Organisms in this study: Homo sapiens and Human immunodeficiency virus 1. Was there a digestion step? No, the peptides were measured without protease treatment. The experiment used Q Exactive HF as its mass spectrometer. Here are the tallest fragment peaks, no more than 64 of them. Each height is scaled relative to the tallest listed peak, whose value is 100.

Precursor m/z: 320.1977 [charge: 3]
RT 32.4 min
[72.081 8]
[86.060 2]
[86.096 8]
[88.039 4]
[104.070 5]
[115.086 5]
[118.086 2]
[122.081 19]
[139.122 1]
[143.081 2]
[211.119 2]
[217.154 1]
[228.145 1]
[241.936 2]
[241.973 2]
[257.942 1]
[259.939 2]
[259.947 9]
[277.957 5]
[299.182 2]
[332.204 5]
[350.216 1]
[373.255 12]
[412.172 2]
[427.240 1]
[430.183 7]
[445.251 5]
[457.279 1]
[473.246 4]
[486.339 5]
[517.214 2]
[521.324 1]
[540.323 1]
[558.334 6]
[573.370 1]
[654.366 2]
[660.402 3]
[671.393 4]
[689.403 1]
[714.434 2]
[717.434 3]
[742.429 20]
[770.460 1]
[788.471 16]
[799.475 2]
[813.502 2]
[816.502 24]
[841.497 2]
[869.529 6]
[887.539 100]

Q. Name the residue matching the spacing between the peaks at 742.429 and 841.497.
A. The interval measures 99.068 and matches valine (V), residue mass 99.068.

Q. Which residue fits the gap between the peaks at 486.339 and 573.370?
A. The step is 87.031; serine (S) has residue mass 87.032 and matches it.

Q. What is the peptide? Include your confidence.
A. AARSSIRVV [99%]

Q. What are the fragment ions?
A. 118.086 [y1], 217.154 [y2], 373.255 [y3], 486.339 [y4], 573.370 [y5], 660.402 [y6], 816.502 [y7], 887.539 [y8], 143.081 [b2], 299.182 [b3], 473.246 [b5], 742.429 [b7], 841.497 [b8], 799.475 [y7-NH3], 869.529 [y8-H2O], 115.086 [a2], 445.251 [a5], 714.434 [a7], 813.502 [a8], 228.145 [internal AR], 72.081 [immonium V], 86.096 [immonium L/I]

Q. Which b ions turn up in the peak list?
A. b2, b3, b5, b7 and b8.

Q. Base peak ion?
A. mz=887.539; ion=y8; description=the last 8 residues (ARSSIRVV), charge 1+

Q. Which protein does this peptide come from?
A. Protein mono-ADP-ribosyltransferase PARP10 (PARP10, Q53GL7, Homo sapiens), residues 843 to 851.

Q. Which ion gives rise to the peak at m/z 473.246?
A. m/z 473.246 = b5; the first 5 residues (AARSS), charge 1+.